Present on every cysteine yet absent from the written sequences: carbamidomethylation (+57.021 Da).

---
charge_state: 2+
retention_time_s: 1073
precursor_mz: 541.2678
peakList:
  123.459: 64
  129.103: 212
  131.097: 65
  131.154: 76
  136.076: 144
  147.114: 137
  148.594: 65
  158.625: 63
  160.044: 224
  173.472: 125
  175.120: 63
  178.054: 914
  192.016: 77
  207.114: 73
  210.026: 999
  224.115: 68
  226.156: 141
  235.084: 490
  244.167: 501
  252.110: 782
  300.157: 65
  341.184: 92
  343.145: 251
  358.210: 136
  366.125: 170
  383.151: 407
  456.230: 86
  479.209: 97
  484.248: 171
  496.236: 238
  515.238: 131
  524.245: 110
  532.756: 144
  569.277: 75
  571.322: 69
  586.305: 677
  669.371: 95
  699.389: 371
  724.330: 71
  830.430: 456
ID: NHMLPMNPK
How sure: almost certain, 99%
Mods: none
Chemical formula: C46H76N14O12S2
Monoisotopic mass: 1080.5209 Da
Precursor error: +0.2 ppm
Matched intensity: 63%
Cleavages seen: 7 of 8
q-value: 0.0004
Peak identities:
147.114 y1
244.167 y2
358.210 y3
586.305 y5
699.389 y6
830.430 y7
484.248 y8++
252.110 b2
383.151 b3
496.236 b4
724.330 b6
129.103 y1-H2O
226.156 y2-H2O
341.184 y3-NH3
569.277 y5-NH3
235.084 b2-NH3
366.125 b3-NH3
479.209 b4-NH3
224.115 a2
532.756 parent-NH3++
343.145 PMN internal
456.230 LPMN internal

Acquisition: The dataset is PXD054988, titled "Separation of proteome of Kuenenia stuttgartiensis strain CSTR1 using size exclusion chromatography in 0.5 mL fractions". Biological source: Candidatus Kuenenia stuttgartensis. Sample details: run type: fraction series; strain: CSTR1; material: cell extract; extract: size exclusion fraction F18 (0.5 mL); fraction: F18. Protease used: trypsin. Fragmentation by HCD; spectra measured on Orbitrap Fusion.